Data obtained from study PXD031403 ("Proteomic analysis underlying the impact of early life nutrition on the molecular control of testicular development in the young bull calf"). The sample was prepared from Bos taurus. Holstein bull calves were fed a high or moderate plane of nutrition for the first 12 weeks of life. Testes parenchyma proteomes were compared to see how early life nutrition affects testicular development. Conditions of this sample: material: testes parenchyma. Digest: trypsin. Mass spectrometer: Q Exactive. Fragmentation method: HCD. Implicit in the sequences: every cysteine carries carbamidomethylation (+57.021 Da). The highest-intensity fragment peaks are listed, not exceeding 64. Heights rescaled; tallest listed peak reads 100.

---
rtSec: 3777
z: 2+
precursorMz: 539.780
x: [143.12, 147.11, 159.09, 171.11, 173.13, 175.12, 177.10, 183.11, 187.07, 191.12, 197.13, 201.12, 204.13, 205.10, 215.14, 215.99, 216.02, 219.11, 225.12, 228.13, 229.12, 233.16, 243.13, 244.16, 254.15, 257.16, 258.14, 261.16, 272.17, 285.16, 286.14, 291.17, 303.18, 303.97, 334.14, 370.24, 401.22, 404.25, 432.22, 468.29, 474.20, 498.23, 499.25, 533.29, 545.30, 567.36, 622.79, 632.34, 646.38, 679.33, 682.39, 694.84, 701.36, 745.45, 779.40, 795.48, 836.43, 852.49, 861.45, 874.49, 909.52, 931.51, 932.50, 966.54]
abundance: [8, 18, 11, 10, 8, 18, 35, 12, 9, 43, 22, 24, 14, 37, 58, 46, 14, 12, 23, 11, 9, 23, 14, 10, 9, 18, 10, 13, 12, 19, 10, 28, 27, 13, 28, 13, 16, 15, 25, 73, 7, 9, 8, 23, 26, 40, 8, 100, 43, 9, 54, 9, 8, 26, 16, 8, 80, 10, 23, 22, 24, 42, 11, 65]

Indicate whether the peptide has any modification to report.
None.

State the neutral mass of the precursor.
First m/z − 1.00728, then × 2: 1077.545 Da.

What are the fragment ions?
y1 +R 175.12
y2 +Q 303.18
y3 +E 432.22
y4 +L 545.30
y5 +S 632.34
y6 +F 779.40
y7 +G 836.43
b2 +EL 243.13
y8-H2O 931.51
b2-H2O 225.12
a2 215.14

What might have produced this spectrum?
* ELGFSLEQR | 99%
Probable co-eluting peptide: FGEVLEISGK [z=2] - y1 147.11, y2 204.13, b2 205.10, y3 291.17, b3 334.14, y4 404.25, y5 533.29, y6 646.38, y7 745.45, y8 874.49